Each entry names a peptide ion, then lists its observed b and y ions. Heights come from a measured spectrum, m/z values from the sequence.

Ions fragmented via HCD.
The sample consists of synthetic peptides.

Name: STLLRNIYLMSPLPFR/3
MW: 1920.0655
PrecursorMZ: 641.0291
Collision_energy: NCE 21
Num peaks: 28
189.09 13 b(2)
315.19 270 y(5) 2+
358.71 194 y(6) 2+
399.75 76 b(7) 2+
419.24 114 y(3)
424.23 86 y(7) 2+
480.77 30 y(8) 2+
481.28 186 b(8) 2+
532.32 45 y(4)
537.82 343 b(9) 2+
571.36 13 b(5)
603.34 179 b(10) 2+
629.38 999 y(5)
646.86 229 b(11) 2+
685.40 28 b(6)
695.38 12 b(12) 2+
716.41 627 y(6)
753.92 10 y(12) 2+
798.48 135 b(7)
810.46 29 y(13) 2+
847.45 440 y(7)
867.00 49 y(14) 2+
960.53 167 y(8)
961.55 300 b(8)
1074.63 293 b(9)
1123.60 37 y(9)
1205.67 104 b(10)
1292.70 87 b(11)

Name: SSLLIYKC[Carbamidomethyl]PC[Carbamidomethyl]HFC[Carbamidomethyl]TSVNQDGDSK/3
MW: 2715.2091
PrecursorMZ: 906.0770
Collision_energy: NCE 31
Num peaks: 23
147.11 122 y(1)
175.07 121 b(2)
234.14 687 y(2)
288.16 964 b(3)
401.24 999 b(4)
406.19 390 y(4)
514.32 282 b(5)
521.22 173 y(5)
680.33 165 b(11) 2+
747.82 262 y(13) 2+
763.32 350 y(7)
876.36 379 y(15) 2+
949.42 275 y(9)
956.37 511 y(16) 2+
965.51 207 b(8)
1020.42 279 y(17) 2+
1050.47 307 y(10)
1101.95 960 y(18) 2+
1158.50 579 y(19) 2+
1210.50 251 y(11)
1215.04 229 y(20) 2+
1357.57 278 y(12)
1751.71 135 y(15)

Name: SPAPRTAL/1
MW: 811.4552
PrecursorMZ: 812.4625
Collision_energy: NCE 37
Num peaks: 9
185.09 816 b(2)
256.13 544 b(3)
304.19 74 y(3)
353.18 114 b(4)
509.28 825 b(5)
557.34 999 y(5)
610.33 191 b(6)
681.37 329 b(7)
725.43 269 y(7)

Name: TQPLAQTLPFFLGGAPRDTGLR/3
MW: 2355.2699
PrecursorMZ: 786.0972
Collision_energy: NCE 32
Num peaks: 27
175.12 160 y(1)
230.11 523 b(2)
288.20 9 y(2)
327.17 38 b(3)
345.22 20 y(3)
440.25 31 b(4)
446.27 481 y(4)
500.27 34 y(10) 2+
511.29 78 b(5)
556.81 21 y(11) 2+
561.30 23 y(5)
630.35 24 y(12) 2+
703.88 36 y(13) 2+
752.41 999 y(14) 2+
808.95 300 y(15) 2+
814.45 21 y(7)
859.47 454 y(16) 2+
923.50 370 y(17) 2+
942.51 30 y(9)
950.53 69 b(9)
959.02 748 y(18) 2+
999.53 30 y(10)
1015.56 168 y(19) 2+
1064.09 706 y(20) 2+
1112.62 12 y(11)
1471.79 28 b(14)
1503.81 35 y(14)

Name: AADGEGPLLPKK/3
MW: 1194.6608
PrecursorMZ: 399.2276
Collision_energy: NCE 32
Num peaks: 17
143.08 383 b(2)
147.11 253 y(1)
186.63 26 y(3) 2+
258.11 43 b(3)
275.21 119 y(2)
348.24 92 y(6) 2+
372.26 999 y(3)
376.76 205 y(7) 2+
469.79 100 y(9) 2+
485.34 211 y(4)
501.19 52 b(6)
527.30 120 y(10) 2+
598.43 51 y(5)
695.48 227 y(6)
752.50 347 y(7)
881.55 31 y(8)
938.57 26 y(9)

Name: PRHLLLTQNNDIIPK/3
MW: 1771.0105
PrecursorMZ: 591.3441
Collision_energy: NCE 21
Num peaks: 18
147.11 103 y(1)
244.17 758 y(2)
309.20 82 b(5) 2+
357.25 129 y(3)
365.74 363 b(6) 2+
416.26 300 b(7) 2+
480.29 325 b(8) 2+
521.78 246 y(9) 2+
537.31 114 b(9) 2+
617.39 168 b(5)
651.85 265 b(11) 2+
708.39 262 b(12) 2+
730.47 166 b(6)
764.93 999 b(13) 2+
813.45 263 y(7)
813.46 263 b(14) 2+
941.51 201 y(8)
1042.55 140 y(9)

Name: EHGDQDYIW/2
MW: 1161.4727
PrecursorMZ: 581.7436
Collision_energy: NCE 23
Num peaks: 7
205.10 842 y(1)
318.18 134 y(2)
423.16 75 b(7) 2+
479.70 25 b(8) 2+
682.24 87 b(6)
845.31 497 b(7)
958.39 999 b(8)

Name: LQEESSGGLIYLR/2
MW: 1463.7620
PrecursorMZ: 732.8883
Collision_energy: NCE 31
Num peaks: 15
175.12 105 y(1)
242.15 528 b(2)
288.20 73 y(2)
371.19 156 b(3)
451.27 204 y(3)
500.24 39 b(4)
564.35 109 y(4)
677.43 45 y(5)
734.46 105 y(6)
791.48 305 y(7)
878.51 334 y(8)
965.54 585 y(9)
1094.58 411 y(10)
1223.63 999 y(11)
1351.69 10 y(12)

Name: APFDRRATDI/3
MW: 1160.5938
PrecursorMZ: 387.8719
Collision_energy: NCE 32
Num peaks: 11
132.10 108 y(1)
169.10 61 b(2)
247.13 71 y(2)
366.21 451 y(6) 2+
372.20 39 b(6) 2+
419.21 13 y(4)
423.73 126 y(7) 2+
497.26 969 y(8) 2+
515.76 214 b(9) 2+
545.79 999 y(9) 2+
575.31 38 y(5)

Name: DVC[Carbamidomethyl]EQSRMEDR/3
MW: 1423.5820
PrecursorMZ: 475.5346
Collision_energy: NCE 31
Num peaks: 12
175.12 102 y(1)
215.10 48 b(2)
290.15 83 y(2)
353.67 7 y(5) 2+
375.13 8 b(3)
397.18 36 y(6) 2+
419.19 9 y(3)
461.21 95 y(7) 2+
525.74 174 y(8) 2+
550.23 23 y(4)
605.75 999 y(9) 2+
655.28 8 y(10) 2+

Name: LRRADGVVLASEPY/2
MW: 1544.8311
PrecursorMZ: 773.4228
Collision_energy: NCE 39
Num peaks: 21
182.08 145 y(1)
270.19 22 b(2)
279.13 999 y(2)
384.73 168 b(7) 2+
408.18 6 y(3)
434.26 315 b(8) 2+
490.80 268 b(9) 2+
497.33 24 b(4)
526.32 199 b(10) 2+
569.84 108 b(11) 2+
612.36 119 b(5)
634.36 110 b(12) 2+
669.38 13 b(6)
682.89 22 b(13) 2+
768.45 33 b(7)
867.52 36 b(8)
980.60 18 b(9)
1051.64 15 b(10)
1138.67 8 b(11)
1267.71 15 b(12)
1276.65 5 y(12)